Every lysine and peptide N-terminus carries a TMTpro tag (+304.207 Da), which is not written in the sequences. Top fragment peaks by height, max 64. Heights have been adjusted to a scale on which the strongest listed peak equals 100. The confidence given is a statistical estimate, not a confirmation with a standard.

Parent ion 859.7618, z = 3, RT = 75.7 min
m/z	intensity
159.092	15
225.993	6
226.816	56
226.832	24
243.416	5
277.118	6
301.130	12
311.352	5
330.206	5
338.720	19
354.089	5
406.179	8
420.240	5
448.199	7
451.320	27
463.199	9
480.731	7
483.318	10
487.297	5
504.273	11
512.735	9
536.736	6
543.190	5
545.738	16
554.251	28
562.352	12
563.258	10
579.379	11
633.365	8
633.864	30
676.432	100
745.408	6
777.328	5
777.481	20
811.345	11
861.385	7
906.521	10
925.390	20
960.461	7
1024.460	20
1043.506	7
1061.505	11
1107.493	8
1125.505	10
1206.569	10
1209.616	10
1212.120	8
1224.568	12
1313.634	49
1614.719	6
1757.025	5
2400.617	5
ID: DM(+15.99)EDNVTVWNFETPQK
Certainty: 99%
Close rivals: none close
Formula: C101[13C]14H175N23[15N]4O37S; Theoretical neutral mass: 2576.2714 Da; Mass error: -3.0 ppm; Intensity explained: 49%; Cleavages seen: 11 of 15; Protein match: Uncharacterized protein (Bd0498, Q6MQH0); Species: Bdellovibrio bacteriovorus; Neutral mass: 2576.264 Da; Residues the ladder does not order: M2-D4, W9-F11
Labelled peaks:
m/z 676.432: y3
m/z 451.320: y1
m/z 777.481: y4
m/z 1024.460: b6
m/z 925.390: b5
m/z 338.720: y3++
m/z 159.092: imm(W)
m/z 562.352: y2-NH3
m/z 301.130: internal WN
m/z 1224.568: b8
m/z 811.345: b4
m/z 579.379: y2
m/z 1061.505: b7-CH4SO
m/z 906.521: y5
m/z 1125.505: b7
m/z 1206.569: b8-H2O
m/z 1107.493: b7-H2O
m/z 448.199: internal WNF
m/z 960.461: b6-CH4SO
m/z 277.118: internal FE
m/z 420.240: b1
m/z 330.206: y3-NH3++

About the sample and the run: Sample source (organism): Bdellovibrio bacteriovorus HD100. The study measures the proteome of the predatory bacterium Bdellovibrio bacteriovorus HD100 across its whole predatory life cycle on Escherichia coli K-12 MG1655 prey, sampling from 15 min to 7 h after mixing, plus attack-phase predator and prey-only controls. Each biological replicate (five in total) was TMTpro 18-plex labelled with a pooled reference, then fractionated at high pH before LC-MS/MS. Conditions of this sample: strain: HD100 and K-12 MG1655; material: cell pellet; genotype: wild type; medium: Ca/HEPES buffer. Proteolysis: trypsin. Tandem mass spectra were obtained on Orbitrap Fusion Lumos.